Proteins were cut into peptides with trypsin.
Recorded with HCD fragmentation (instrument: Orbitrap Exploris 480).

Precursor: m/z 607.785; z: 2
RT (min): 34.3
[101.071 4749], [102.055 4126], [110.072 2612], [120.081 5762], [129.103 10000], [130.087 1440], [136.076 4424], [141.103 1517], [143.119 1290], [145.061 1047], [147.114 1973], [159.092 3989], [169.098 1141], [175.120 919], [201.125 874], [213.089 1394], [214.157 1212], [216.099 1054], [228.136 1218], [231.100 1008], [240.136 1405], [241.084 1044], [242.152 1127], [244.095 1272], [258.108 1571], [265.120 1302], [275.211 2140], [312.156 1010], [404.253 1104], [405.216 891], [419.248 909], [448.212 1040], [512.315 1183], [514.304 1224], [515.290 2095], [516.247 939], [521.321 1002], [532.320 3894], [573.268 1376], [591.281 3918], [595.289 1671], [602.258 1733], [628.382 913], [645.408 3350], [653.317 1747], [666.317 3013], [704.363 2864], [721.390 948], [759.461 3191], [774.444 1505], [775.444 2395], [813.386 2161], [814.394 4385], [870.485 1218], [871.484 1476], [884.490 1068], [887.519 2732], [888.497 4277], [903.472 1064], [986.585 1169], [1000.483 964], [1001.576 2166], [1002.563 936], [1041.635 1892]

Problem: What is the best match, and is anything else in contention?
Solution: {"SGAWFAFGSER": "99%"}

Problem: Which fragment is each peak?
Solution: 102.055 [imm. E]; 120.081 [imm. F]; 145.061 [b2]; 159.092 [imm. W]; 175.120 [y1]; 216.099 [b3]; 448.212 [y4]; 595.289 [y5]; 666.317 [y6]; 813.386 [y7]